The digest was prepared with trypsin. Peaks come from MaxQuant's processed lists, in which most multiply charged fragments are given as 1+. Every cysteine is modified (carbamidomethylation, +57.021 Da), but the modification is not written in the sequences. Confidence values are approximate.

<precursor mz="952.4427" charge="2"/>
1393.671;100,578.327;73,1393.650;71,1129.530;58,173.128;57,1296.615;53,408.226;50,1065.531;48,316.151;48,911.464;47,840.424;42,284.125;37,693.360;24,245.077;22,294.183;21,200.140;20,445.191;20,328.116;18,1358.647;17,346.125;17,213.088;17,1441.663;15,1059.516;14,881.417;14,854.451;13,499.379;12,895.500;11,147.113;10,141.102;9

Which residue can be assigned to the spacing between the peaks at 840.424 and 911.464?
The step is 71.040; alanine (A) has residue mass 71.037 and matches it.

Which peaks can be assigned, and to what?
147.113 (y(1) +K), 294.183 (y(2) +F), 408.226 (y(3) +N), 578.327 (y(5) +GI), 693.360 (y(6) +D), 840.424 (y(7) +F), 911.464 (y(8) +A), 1129.530 (y(10) +AM[Oxidation]), 1358.647 (y(12) +TQ), 316.151 (b(3) +SID), 445.191 (b(4) +E), 1441.663 (y(13)-H2O), 173.128 (a(2)), 245.077 (int DE), 328.116 (int DET-H2O), 346.125 (int DET)

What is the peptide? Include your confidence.
SIDETTQAM[Oxidation]AFDGINFK (prob. 0.99)

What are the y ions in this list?
y1, y2, y3, y5, y6, y7, y8, y10 and y12.

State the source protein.
Splicing factor U2AF subunit (LOC118264177, A0A2H1V9C0, Spodoptera frugiperda), residues 156 to 172 (not unique: other genes encoding it, 1).

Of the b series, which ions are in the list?
b3 and b4.